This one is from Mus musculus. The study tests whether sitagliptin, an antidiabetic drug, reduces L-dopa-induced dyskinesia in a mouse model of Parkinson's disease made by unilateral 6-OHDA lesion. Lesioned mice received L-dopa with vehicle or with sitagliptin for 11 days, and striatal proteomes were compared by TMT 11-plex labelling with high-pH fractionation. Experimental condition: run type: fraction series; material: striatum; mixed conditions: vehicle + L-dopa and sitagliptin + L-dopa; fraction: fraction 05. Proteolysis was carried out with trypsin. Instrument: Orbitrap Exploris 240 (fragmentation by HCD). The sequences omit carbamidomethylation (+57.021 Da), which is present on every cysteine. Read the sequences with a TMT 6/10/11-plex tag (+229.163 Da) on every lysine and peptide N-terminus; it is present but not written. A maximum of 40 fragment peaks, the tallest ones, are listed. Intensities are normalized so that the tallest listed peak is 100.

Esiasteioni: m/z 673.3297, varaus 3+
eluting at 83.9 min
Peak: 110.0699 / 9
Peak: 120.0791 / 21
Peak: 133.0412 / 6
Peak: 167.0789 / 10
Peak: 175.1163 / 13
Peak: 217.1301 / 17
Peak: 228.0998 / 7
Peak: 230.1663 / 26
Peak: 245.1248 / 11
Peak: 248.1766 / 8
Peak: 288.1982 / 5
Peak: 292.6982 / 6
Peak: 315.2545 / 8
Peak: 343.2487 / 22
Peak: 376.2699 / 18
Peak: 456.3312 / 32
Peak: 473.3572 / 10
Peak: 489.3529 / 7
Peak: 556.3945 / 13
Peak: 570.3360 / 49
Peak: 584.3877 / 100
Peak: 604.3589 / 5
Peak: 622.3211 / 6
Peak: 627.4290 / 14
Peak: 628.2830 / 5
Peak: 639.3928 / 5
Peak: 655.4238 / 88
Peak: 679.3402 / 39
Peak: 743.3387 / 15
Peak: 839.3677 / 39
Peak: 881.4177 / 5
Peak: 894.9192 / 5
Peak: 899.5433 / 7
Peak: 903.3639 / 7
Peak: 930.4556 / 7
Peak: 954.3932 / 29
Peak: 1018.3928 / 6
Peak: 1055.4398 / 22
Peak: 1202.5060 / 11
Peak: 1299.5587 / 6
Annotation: y1 (175.1163), y2 (288.1982), y7 (743.3387), y8 (903.3639), y9 (1018.3928), b1 (343.2487), b2 (456.3312), b3 (584.3877), b4 (655.4238), b6 (899.5433), y6-CH4SO (622.3211), y7-CH4SO (679.3402), y8-CH4SO (839.3677), y9-CH4SO (954.3932), y10-CH4SO (1055.4398), y11-CH4SO (1202.5060), y12-CH4SO (1299.5587), a1 (315.2545), a3 (556.3945), a4 (627.4290), int(PF-CO) (217.1301), int(PF) (245.1248), immonium F (120.0791), immonium C(cam) (133.0412), intact tag (230.1663)
Best hit: LLQAPFTDCGD[Dehydrated]GPM[Oxidation]LR [80%]